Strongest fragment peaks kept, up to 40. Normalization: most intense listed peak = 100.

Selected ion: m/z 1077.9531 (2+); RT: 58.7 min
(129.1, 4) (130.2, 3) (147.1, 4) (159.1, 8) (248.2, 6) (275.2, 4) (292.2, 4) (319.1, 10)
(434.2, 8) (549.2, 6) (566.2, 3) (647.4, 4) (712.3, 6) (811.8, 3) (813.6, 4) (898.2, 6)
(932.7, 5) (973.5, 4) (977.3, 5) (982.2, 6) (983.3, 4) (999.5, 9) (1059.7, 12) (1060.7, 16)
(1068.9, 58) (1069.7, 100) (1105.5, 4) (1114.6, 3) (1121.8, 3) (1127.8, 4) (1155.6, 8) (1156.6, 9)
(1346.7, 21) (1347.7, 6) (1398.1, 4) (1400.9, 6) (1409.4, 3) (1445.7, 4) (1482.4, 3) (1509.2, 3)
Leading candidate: FTWSM[Oxidation]KTTSSMDPSDMMR (confidence 60%)
Peak assignments: 159.1: W immonium | 999.5: b8 | 1068.9: precursor-H2O++ | 1155.6: b10-H2O | 1156.6: y10 or b10-NH3

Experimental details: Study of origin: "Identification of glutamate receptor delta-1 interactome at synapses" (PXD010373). The origin of the sample is Mus musculus. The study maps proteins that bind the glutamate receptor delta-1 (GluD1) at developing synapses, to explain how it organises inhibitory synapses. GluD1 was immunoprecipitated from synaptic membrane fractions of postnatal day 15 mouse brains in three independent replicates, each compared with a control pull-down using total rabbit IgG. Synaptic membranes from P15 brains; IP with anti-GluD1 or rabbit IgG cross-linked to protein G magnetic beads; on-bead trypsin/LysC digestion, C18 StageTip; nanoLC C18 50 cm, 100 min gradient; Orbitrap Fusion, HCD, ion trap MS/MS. Sample conditions: strain: Swiss; material: brain synaptic membrane fraction; time: postnatal day 15; extract: immunoprecipitation, on-bead tryptic digest. Digested with trypsin. Peptides were fragmented with HCD and the spectra were recorded on Orbitrap Fusion Lumos. Fragment tolerance: 0.5 m/z.